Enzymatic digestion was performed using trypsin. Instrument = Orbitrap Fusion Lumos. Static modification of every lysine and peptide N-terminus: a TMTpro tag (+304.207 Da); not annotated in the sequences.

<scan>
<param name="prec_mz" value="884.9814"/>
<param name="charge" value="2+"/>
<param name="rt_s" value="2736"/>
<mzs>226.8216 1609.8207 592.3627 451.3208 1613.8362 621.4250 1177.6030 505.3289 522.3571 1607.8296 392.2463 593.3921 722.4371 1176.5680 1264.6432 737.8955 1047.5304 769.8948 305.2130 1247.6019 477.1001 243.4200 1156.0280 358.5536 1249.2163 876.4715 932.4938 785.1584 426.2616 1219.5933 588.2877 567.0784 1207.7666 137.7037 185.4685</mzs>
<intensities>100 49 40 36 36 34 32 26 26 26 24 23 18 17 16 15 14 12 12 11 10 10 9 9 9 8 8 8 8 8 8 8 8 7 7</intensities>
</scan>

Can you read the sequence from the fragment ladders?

With m/z 884.9814 and charge 2+, the precursor has a neutral mass of 1767.948 Da.

y series, C-terminal end first, starting from the mass of water plus a proton (19.018):
y1 451.3208: +432.3030 = K(+304.21)
y2 522.3571: +71.0363 = A
y3 593.3921: +71.0350 = A
y4 722.4371: +129.0450 = E
y 1177.6030: +455.1659 = an unassigned stretch
y 1264.6432: +87.0402 = S
From the end of the y ladder to the whole peptide (MH+): 504.31 = a gap consistent with L/I + S, or T + V, after taking off the terminal +304.21

b fragments, read from the N-terminus, starting with one proton (1.007):
b1 392.2463: +391.2390 = S with the terminal +304.21
b2 505.3289: +113.0826 = L/I
b3 592.3627: +87.0338 = S
b 932.4938: +340.1311 = an unassigned stretch
b 1047.5304: +115.0366 = D
b 1176.5680: +129.0376 = E
b 1247.6019: +71.0339 = A
Last b -> MH+ - H2O (whole peptide): 503.34 = a gap consistent with A + K(+304.21)

Combined: SLS[gap 340.1311]DEAAK. These steps give only the mass of each gap. L is written for L/I.

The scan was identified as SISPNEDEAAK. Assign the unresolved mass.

PNE weighs 340.138, for the gap of 340.1311.
Whole peptide: calculated 1767.950 Da, measured 1767.948.

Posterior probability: 99%
Ion assignments: 451.3208 (y(1)) | 522.3571 (y(2)) | 593.3921 (y(3)) | 722.4371 (y(4)) | 1177.6030 (y(8)) | 1264.6432 (y(9)) | 392.2463 (b(1)) | 505.3289 (b(2)) | 592.3627 (b(3)) | 932.4938 (b(6)) | 1047.5304 (b(7)) | 1176.5680 (b(8)) | 1247.6019 (b(9)) | 876.4715 (precursor-NH3++) | 305.2130 (tag ion)